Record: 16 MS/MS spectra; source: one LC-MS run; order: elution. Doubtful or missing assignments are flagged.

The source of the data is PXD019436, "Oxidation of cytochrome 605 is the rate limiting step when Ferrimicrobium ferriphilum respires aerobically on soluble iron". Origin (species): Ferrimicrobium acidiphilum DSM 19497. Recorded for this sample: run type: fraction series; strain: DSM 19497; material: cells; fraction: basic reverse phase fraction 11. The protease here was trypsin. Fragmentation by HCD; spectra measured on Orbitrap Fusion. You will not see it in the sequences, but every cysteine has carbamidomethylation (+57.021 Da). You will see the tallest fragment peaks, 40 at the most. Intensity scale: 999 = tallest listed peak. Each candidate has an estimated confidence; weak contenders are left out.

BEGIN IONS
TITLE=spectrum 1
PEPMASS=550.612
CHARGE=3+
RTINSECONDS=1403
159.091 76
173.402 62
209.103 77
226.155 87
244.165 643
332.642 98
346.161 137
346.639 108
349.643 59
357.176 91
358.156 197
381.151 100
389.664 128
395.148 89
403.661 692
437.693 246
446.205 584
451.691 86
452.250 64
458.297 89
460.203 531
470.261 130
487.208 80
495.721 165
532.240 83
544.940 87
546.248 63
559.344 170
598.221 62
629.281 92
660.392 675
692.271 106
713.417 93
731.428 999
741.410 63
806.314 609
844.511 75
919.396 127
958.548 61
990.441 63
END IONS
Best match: AHHWCNIATTTIPK [99%]
Ions assigned:
| m/z | ion |
|---|---|
| 731.428 | y_7 |
| 403.661 | b_6^2+ |
| 660.392 | y_6 |
| 244.165 | y_2 |
| 806.314 | b_6 |
| 460.203 | b_7^2+ |
| 559.344 | y_5 |
| 495.721 | b_8^2+ |
| 346.161 | b_3 |
| 919.396 | b_7 |
| 346.639 | b_5^2+ |
| 692.271 | b_5 |
| 713.417 | y_7-H2O |
| 395.148 | b_6-NH3^2+ |
| 458.297 | y_4 |
| 226.155 | y_2-H2O |
| 544.940 | precursor-NH3^3+ |
| 451.691 | b_7-NH3^2+ |
| 532.240 | b_4 |
| 487.208 | b_8-NH3^2+ |
| 209.103 | b_2 |
| 159.091 | Imm-W |
| 844.511 | y_8 |
| 990.441 | b_8 |
| 546.248 | b_9^2+ |
| 598.221 | internal-HWCN |
| 958.548 | y_9 |

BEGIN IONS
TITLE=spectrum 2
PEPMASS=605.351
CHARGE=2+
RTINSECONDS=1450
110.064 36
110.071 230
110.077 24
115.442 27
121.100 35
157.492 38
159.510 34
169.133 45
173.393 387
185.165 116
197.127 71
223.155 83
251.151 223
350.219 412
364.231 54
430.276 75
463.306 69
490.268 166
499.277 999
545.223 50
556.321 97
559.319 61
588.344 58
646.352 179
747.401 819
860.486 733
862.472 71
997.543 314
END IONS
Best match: VIHLTSEVVGR [99%]
Ions assigned:
| m/z | ion |
|---|---|
| 499.277 | y_9^2+ |
| 747.401 | y_7 |
| 860.486 | y_8 |
| 350.219 | b_3 |
| 997.543 | y_9 |
| 110.071 | Imm-H |
| 251.151 | internal-IH |
| 646.352 | y_6 |
| 490.268 | y_9-H2O^2+ |
| 185.165 | a_2 |
| 223.155 | internal-IH-CO |
| 430.276 | y_4 |
| 463.306 | b_4 |
| 559.319 | y_5 |

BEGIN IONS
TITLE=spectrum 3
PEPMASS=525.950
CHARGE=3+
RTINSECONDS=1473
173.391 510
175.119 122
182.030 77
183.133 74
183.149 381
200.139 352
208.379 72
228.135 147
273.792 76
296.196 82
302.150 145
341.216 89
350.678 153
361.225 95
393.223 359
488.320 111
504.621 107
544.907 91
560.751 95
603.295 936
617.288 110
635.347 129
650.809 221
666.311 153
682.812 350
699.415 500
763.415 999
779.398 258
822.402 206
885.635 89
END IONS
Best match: LREGM(ox)PIGAM(ox)VTLR [90%]
Ions assigned:
| m/z | ion |
|---|---|
| 763.415 | y_7 |
| 603.295 | b_5 |
| 699.415 | y_7-CH4SO |
| 350.678 | b_6^2+ |
| 302.150 | b_5^2+ |
| 175.119 | y_1 |
| 488.320 | y_4 |
| 504.621 | precursor-CH4SO^3+ |

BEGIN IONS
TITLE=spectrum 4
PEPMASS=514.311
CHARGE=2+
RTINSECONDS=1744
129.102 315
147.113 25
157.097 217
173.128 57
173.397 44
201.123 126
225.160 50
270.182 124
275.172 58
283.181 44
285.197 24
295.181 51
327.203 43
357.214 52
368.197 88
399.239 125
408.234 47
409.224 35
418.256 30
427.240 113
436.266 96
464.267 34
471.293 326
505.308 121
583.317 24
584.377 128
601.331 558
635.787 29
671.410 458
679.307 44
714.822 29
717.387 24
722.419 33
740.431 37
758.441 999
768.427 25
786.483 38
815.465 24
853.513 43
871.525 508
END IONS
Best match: GVLSSLPVGAK [99%]
Ions assigned:
| m/z | ion |
|---|---|
| 758.441 | y_8 |
| 871.525 | y_9 |
| 671.410 | y_7 |
| 471.293 | y_5 |
| 129.102 | a_2 |
| 157.097 | b_2 |
| 584.377 | y_6 |
| 201.123 | y_2-NH3 |
| 270.182 | b_3 |
| 505.308 | precursor-H2O^2+ |
| 436.266 | y_9^2+ |
| 275.172 | y_3 |
| 357.214 | b_4 |
| 327.203 | y_7-H2O^2+ |
| 853.513 | y_9-H2O |
| 740.431 | y_8-H2O |
| 147.113 | y_1 |

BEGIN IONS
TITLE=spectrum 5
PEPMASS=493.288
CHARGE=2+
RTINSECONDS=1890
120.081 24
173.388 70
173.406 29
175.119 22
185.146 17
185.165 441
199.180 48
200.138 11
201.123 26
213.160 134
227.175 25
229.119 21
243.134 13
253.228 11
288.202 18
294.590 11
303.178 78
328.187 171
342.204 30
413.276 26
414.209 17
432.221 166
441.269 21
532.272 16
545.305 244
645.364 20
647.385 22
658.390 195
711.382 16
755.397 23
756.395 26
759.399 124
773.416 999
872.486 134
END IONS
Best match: LVDLLEAGR [99%]
Ions assigned:
| m/z | ion |
|---|---|
| 773.416 | y_7 |
| 185.165 | a_2 |
| 545.305 | y_5 |
| 658.390 | y_6 |
| 328.187 | b_3 |
| 432.221 | y_4 |
| 872.486 | y_8 |
| 213.160 | b_2 |
| 303.178 | y_3 |
| 199.180 | internal-LL-CO |
| 342.204 | internal-DLL |
| 756.395 | y_7-NH3 |
| 413.276 | a_4 |
| 201.123 | internal-DL-CO |
| 227.175 | internal-LL |
| 175.119 | y_1 |
| 441.269 | b_4 |
| 229.119 | internal-DL |
| 414.209 | y_4-H2O |
| 243.134 | internal-LE |

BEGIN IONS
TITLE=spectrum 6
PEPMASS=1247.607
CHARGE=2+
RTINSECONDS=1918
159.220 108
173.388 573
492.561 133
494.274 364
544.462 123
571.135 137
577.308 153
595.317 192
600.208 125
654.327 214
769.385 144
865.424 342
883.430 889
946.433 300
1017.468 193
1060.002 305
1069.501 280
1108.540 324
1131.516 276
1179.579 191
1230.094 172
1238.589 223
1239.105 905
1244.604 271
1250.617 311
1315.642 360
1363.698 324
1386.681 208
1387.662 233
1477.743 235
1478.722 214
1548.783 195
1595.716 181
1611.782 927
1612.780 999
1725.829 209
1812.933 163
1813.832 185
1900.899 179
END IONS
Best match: RGYTTEQVLSDLEQREPESEK [60%]; else another sequence or form [40%]
Ions assigned:
| m/z | ion |
|---|---|
| 1239.105 | precursor-NH3^2+ |
| 1363.698 | b_12 |
| 1250.617 | b_11 |
| 1131.516 | y_9 |
| 1244.604 | y_10 |
| 1238.589 | precursor-H2O^2+ |

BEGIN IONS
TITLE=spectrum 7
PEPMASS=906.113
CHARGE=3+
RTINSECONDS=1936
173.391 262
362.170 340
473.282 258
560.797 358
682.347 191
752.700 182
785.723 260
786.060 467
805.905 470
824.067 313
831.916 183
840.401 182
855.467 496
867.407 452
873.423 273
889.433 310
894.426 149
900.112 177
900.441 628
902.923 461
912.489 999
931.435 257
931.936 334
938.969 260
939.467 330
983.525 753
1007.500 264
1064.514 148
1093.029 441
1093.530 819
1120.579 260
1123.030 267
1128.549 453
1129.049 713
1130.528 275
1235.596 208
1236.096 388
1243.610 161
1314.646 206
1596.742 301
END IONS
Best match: VFDVAGNHVDVAEGWHAGPGIDAAGVR [99%]
Ions assigned:
| m/z | ion |
|---|---|
| 912.489 | y_10 |
| 1093.530 | y_22^2+ isotope |
| 983.525 | y_11 |
| 1129.049 | y_23^2+ isotope |
| 900.441 | precursor-NH3^3+ |
| 855.467 | y_9 |
| 786.060 | y_24^3+ isotope |
| 902.923 | b_17^2+ |
| 1128.549 | y_23^2+ |
| 867.407 | b_16^2+ |
| 1093.029 | y_22^2+ |
| 1236.096 | y_25^2+ isotope |
| 560.797 | y_12^2+ |
| 362.170 | b_3 |
| 931.936 | b_18^2+ isotope |
| 939.467 | b_9 |
| 824.067 | y_25^3+ |
| 889.433 | y_18^2+ |
| 1596.742 | b_15 |
| 1007.500 | y_20^2+ |
| 1120.579 | y_12 |
| 785.723 | y_24^3+ |
| 938.969 | y_19^2+ |
| 473.282 | y_5 |
| 931.435 | b_18^2+ |
| 1235.596 | y_25^2+ |
| 682.347 | y_14^2+ |
| 831.916 | y_17^2+ |
| 840.401 | b_8 |
| 900.112 | precursor-H2O^3+ |
| 1064.514 | y_21^2+ |

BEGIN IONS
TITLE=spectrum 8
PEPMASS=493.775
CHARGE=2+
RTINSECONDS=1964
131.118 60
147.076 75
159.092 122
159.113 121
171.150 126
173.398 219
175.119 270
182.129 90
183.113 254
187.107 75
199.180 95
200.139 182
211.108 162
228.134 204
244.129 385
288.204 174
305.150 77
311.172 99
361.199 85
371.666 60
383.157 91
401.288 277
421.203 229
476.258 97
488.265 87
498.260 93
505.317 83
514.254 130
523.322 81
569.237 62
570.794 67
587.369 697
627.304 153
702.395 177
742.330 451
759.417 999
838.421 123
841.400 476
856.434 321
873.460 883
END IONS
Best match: LNGDWILR [99%]
Ions assigned:
| m/z | ion |
|---|---|
| 759.417 | y_6 |
| 873.460 | y_7 |
| 587.369 | y_4 |
| 856.434 | y_7-NH3 |
| 401.288 | y_3 |
| 175.119 | y_1 |
| 228.134 | b_2 |
| 200.139 | a_2 |
| 702.395 | y_5 |
| 288.204 | y_2 |
| 211.108 | b_2-NH3 |
| 159.092 | Imm-W |
| 383.157 | b_4-NH3 |
| 569.237 | b_5-NH3 |

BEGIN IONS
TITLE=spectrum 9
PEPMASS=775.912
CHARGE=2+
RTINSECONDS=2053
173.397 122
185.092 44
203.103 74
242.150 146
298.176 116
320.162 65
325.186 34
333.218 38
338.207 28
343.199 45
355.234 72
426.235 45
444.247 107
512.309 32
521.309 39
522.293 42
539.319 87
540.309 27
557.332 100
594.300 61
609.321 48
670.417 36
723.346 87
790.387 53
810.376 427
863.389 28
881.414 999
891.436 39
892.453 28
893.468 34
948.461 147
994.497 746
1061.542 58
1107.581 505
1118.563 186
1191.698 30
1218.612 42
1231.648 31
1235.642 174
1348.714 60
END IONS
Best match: TTLQLIASENFASR [99%]
Ions assigned:
| m/z | ion |
|---|---|
| 881.414 | y_8 |
| 994.497 | y_9 |
| 1107.581 | y_10 |
| 810.376 | y_7 |
| 1235.642 | y_11 |
| 242.150 | internal-LQ |
| 298.176 | b_3-H2O |
| 444.247 | b_4 |
| 557.332 | b_5 |
| 723.346 | y_6 |
| 539.319 | b_5-H2O |
| 203.103 | b_2 |
| 355.234 | internal-LQL |
| 594.300 | y_5 |
| 1348.714 | y_12 |
| 609.321 | y_11-H2O^2+ |
| 426.235 | b_4-H2O |
| 343.199 | internal-TLQ |
| 185.092 | b_2-H2O |
| 1218.612 | y_11-NH3 |
| 670.417 | b_6 |
| 325.186 | internal-TLQ-H2O |
| 540.309 | b_5-NH3 |

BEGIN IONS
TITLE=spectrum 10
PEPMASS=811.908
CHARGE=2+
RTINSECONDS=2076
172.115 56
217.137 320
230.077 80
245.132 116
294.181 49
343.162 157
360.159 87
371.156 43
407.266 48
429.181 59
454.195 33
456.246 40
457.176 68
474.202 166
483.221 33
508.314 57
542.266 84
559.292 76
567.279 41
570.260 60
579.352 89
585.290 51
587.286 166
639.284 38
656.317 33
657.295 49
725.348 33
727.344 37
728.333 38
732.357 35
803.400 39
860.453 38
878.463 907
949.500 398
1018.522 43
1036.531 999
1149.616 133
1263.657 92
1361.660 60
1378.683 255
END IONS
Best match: DM(ox)AGLGLARPHSEPR [55%]; else another sequence or form [45%]
Ions assigned:
| m/z | ion |
|---|---|
| 878.463 | y_7 |
| 949.500 | y_8 |
| 559.292 | b_11-H2O^2+ |
| 803.400 | precursor-NH3^2+ |
| 860.453 | y_7-H2O |
| 727.344 | b_8-H2O |
| 656.317 | b_7-H2O |

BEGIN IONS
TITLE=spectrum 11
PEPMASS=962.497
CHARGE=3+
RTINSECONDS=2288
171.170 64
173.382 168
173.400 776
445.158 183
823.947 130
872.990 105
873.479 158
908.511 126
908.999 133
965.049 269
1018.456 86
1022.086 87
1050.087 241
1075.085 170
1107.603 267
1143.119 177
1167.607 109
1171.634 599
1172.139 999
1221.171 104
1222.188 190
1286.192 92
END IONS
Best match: DAEEVGADGILAVTPYYNRPPQAGLIR [90%]
Ions assigned:
| m/z | ion |
|---|---|
| 1172.139 | y_22^2+ isotope |
| 1171.634 | y_22^2+ |
| 965.049 | y_17^2+ |
| 1107.603 | y_20^2+ |
| 1050.087 | y_19^2+ |
| 445.158 | b_4 |
| 1143.119 | y_21^2+ |
| 908.511 | y_16^2+ |
| 872.990 | y_15^2+ |
| 1221.171 | y_23^2+ |

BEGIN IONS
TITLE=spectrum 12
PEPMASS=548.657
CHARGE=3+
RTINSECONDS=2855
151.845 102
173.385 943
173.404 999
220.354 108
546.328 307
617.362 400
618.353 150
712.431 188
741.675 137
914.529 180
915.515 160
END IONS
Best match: FGVIVPVMALAGSLAAK [90%]
Ions assigned:
| m/z | ion |
|---|---|
| 617.362 | y_7 |
| 546.328 | y_6 |
| 712.431 | b_7 |
| 914.529 | b_9 |
| 915.515 | y_10-NH3 |

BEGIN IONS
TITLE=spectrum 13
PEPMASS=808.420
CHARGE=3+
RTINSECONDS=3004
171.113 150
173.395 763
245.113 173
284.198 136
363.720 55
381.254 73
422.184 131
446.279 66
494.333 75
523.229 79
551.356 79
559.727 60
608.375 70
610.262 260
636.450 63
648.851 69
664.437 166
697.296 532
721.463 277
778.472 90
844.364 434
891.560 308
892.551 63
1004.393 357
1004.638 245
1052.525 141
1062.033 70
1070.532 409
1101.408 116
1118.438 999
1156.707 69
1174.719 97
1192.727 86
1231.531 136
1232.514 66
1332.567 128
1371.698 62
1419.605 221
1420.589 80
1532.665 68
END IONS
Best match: VALPLGLGGLISTINCFSSTSCR [99%]
Ions assigned:
| m/z | ion |
|---|---|
| 1118.438 | y_9 |
| 697.296 | y_6 |
| 844.364 | y_7 |
| 1070.532 | y_20^2+ |
| 1004.393 | y_8 |
| 891.560 | b_10 |
| 721.463 | b_8 |
| 610.262 | y_5 |
| 1004.638 | b_11 |
| 1419.605 | y_12 |
| 664.437 | b_7 |
| 171.113 | b_2 |
| 1231.531 | y_10 |
| 284.198 | b_3 |
| 422.184 | y_3 |
| 1332.567 | y_11 |
| 1101.408 | y_9-NH3 |
| 1174.719 | b_13-H2O |
| 778.472 | b_9 |
| 1192.727 | b_13 |
| 551.356 | b_6 |
| 523.229 | y_4 |
| 494.333 | b_5 |
| 381.254 | b_4 |
| 1062.033 | y_20-NH3^2+ |
| 1532.665 | y_13 |
| 559.727 | y_9^2+ |

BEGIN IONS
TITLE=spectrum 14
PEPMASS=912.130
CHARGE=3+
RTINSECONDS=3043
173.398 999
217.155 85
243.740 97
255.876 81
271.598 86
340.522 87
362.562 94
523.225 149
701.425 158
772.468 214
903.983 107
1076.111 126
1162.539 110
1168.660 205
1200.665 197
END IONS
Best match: DHNGVPLQATEVCIADEIAAAADLIK [60%]; else another sequence or form [40%]
Ions assigned:
| m/z | ion |
|---|---|
| 772.468 | y_8 |
| 1200.665 | y_12 |
| 701.425 | y_7 |
| 523.225 | b_5 |
| 1162.539 | b_11 |

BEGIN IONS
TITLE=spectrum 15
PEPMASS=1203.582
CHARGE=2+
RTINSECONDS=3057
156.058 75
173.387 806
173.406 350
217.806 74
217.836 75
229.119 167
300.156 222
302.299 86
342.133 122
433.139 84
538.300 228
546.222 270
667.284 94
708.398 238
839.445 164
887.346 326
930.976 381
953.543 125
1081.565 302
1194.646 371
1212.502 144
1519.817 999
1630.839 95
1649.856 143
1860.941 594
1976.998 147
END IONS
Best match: IDAMDPDEPEVLELMGLSLYR [90%]
Ions assigned:
| m/z | ion |
|---|---|
| 1519.817 | y_13 |
| 1860.941 | y_16 |
| 930.976 | y_16^2+ |
| 1194.646 | y_10 |
| 887.346 | b_8 |
| 1081.565 | y_9 |
| 546.222 | b_5 |
| 708.398 | y_6 |
| 538.300 | y_4 |
| 300.156 | b_3 |
| 229.119 | b_2 |
| 839.445 | y_7 |
| 1212.502 | b_11 |
| 1630.839 | y_14-H2O |
| 433.139 | internal-DAMD |

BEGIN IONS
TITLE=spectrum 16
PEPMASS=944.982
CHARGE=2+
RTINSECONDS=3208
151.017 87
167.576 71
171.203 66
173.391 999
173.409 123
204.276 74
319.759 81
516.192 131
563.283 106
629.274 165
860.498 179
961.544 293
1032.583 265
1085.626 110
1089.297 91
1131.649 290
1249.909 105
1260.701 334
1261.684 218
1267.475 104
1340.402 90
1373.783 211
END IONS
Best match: DEAEALEVATAILGMDIK [90%]
Ions assigned:
| m/z | ion |
|---|---|
| 1260.701 | y_12 |
| 961.544 | y_9 |
| 1131.649 | y_11 |
| 1032.583 | y_10 |
| 1373.783 | y_13 |
| 860.498 | y_8 |
| 629.274 | b_6 |
| 516.192 | b_5 |
| 563.283 | y_5 |